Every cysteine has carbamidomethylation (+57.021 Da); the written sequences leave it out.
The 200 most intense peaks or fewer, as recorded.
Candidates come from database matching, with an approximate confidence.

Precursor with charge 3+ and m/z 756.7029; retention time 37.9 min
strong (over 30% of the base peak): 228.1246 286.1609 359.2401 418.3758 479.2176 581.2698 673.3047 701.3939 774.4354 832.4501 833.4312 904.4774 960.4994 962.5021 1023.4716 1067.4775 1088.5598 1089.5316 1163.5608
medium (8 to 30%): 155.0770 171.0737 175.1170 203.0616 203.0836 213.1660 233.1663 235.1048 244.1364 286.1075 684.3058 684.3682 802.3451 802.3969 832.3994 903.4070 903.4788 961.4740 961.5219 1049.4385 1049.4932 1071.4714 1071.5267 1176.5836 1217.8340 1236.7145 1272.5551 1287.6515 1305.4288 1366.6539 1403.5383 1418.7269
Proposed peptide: VWESYVSDTLQGAMNLDALR
Reliability: 90%
Modified residues: none | Elemental formula: C99H154N26O33S | Monoisotopic mass: 2267.0892 Da | Mass error: -1.0 ppm | Backbone bonds with an ion: 10 of 19 | Neutral mass: 2267.087 Da | Residues the ladder does not order: V1-W2, E3-Y5, V6-T9, N15-D17, A18-L19
Assignments:
mz,ion
175.1170,y1
359.2401,y3
701.3939,y6
832.4501,y7
903.4788,y8
960.4994,y9
1088.5598,y10
802.3969,y15^2+
286.1609,b2
1067.4775,b9
684.3682,y6-NH3
1071.5267,y10-NH3
1049.4385,b9-H2O
479.2176,internal-ESYV

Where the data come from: Experimental condition: organism: Schwanniomyces etchellsii; strain: CECT 11406; material: yeast cells. Proteins were proteolysed with trypsin. Mass spectrometer used: TripleTOF 6600+.